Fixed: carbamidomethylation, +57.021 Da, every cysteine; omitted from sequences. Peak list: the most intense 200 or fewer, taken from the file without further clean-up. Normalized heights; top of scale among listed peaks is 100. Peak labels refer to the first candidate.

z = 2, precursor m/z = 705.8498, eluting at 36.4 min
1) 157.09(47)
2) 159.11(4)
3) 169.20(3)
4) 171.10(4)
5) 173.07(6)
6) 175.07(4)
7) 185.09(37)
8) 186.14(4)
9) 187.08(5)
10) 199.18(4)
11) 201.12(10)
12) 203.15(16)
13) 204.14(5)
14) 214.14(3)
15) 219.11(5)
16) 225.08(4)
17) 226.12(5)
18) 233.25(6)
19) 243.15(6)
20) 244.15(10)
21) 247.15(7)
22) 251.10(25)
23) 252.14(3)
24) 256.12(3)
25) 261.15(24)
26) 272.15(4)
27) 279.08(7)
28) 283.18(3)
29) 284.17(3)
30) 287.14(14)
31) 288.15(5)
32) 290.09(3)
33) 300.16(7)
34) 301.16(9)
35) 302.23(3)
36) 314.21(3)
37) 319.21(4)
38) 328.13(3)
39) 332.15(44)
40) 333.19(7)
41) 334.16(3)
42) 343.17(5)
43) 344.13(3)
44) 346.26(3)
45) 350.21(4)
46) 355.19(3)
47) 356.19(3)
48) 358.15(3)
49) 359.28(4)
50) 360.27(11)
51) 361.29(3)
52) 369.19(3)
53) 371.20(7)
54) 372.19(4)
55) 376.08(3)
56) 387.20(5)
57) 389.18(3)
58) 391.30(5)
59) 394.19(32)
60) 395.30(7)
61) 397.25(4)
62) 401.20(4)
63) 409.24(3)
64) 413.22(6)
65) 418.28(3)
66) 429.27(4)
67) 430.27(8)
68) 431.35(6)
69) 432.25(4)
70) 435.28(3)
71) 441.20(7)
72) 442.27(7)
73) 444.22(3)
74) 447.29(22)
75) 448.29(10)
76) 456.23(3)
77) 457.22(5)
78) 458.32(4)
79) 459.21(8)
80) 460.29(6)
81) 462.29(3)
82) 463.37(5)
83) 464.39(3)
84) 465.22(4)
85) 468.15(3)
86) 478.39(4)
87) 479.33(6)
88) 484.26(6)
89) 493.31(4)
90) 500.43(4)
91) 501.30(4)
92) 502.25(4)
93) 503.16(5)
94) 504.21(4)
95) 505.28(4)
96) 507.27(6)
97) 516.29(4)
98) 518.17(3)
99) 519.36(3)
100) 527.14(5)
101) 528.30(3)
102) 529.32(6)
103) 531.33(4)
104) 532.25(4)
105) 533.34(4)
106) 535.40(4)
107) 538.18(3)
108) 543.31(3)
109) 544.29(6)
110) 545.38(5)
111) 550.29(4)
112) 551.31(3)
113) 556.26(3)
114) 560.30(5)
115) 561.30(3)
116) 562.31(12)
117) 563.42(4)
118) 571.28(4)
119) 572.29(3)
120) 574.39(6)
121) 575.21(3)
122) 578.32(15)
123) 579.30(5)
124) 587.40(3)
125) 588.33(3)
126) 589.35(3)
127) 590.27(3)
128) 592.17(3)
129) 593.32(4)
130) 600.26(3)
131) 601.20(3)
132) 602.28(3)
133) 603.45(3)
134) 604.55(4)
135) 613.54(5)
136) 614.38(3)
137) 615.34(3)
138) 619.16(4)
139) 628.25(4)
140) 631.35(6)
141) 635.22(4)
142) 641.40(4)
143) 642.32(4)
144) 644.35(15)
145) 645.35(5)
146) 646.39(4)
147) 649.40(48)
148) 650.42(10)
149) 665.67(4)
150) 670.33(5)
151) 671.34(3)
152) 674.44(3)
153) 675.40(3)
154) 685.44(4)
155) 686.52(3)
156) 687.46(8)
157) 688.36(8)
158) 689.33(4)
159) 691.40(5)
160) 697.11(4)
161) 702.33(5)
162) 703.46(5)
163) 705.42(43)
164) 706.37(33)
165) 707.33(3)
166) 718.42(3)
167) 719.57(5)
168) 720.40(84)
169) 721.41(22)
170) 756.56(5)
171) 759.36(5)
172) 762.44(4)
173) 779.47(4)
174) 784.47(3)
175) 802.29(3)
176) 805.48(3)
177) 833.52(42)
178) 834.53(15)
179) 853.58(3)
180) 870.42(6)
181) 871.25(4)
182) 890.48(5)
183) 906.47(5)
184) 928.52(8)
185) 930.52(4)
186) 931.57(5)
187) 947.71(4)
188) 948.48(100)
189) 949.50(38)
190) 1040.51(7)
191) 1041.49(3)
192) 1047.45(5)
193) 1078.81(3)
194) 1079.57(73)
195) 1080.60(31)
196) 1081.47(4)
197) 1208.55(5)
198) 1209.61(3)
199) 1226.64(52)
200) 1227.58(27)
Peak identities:
261.15 → y2 +NK
360.27 → y3 +V
447.29 → y4 +S
562.31 → y5 +D
649.40 → y6 +S
720.40 → y7 +A
833.52 → y8 +I
948.48 → y9 +D
1079.57 → y10 +M
1226.64 → y11 +F
185.09 → b2 +AL
332.15 → b3 +F
463.37 → b4 +M
578.32 → b5 +D
691.40 → b6 +I
762.44 → b7 +A
244.15 → y2-NH3
430.27 → y4-NH3
631.35 → y6-H2O
702.33 → y7-H2O
930.52 → y9-H2O
314.21 → b3-H2O
560.30 → b5-H2O
157.09 → a2
435.28 → a4
550.29 → a5
361.29 → y3 isotope
563.42 → y5 isotope
579.30 → b5 isotope
650.42 → y6 isotope
721.41 → y7 isotope
834.53 → y8 isotope
949.50 → y9 isotope
1080.60 → y10 isotope
1227.58 → y11 isotope
Proposed peptides:
1) ALFMDIASDSVNK: 99%
Formula: C61H99N15O21S; Precursor mass error: -0.7 ppm; Explained intensity: 49%; Bond coverage: 10 of 12; Measured neutral mass: 1409.685 Da

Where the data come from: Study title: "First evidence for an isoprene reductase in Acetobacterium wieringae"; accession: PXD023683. Experimental condition: organism: enrichment culture (Acetobacterium wieringae and Comamonas sp.); material: cells; medium: H2/bicarbonate minimal medium; treatment: isoprene; time: 10 days. Enzymatic digestion was performed using trypsin. These are HCD spectra acquired on Orbitrap Fusion Lumos. Fragments were measured at unit resolution, so match them within 0.5 m/z.